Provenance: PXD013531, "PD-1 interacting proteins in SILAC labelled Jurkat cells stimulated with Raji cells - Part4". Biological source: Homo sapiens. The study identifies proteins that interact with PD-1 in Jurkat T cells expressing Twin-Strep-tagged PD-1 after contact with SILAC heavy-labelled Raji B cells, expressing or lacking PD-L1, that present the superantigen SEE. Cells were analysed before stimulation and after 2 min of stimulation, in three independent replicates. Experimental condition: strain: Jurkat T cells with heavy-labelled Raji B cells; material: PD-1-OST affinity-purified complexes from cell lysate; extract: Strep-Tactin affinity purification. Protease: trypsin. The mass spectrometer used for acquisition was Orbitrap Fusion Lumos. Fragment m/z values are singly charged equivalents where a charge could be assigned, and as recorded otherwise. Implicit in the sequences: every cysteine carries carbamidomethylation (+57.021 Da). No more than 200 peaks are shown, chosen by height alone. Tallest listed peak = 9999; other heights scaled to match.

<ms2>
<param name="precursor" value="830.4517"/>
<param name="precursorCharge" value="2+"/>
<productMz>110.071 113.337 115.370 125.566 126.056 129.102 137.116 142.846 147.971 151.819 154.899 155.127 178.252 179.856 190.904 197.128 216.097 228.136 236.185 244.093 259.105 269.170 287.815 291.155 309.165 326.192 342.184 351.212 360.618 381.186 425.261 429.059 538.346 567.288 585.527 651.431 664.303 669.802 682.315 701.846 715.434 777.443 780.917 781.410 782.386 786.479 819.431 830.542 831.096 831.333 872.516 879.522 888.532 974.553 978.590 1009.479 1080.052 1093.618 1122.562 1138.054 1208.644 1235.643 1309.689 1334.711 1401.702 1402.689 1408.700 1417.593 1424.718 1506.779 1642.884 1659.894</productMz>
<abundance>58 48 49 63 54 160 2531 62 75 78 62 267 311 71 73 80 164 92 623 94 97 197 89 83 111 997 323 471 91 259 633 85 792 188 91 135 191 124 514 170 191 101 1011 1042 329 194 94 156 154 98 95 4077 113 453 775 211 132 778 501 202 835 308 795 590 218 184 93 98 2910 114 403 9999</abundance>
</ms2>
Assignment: EVHGCVLDVLLLHR (0.85); VEHGCVLDVLLLHR (0.05)
Two adjacent residues could be the other way round.
Mods: only the fixed ones
Chemical formula: C73H122N22O20S
Precursor mass error: -2.3 ppm
Intensity explained: 33%
Bond coverage: 3 of 13
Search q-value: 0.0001
Source protein: Tudor domain-containing protein 6 (TDRD6, O60522)
Measured neutral mass: 1658.889 Da
Fragment matches for the first candidate: y3+ +LHR at 425.261, y4+ +L at 538.346, y5+ +L at 651.431, b9+ at 1009.479, b10+ +L at 1122.562, b11+ +L at 1235.643, prec+ at 1659.894, imm. H at 110.071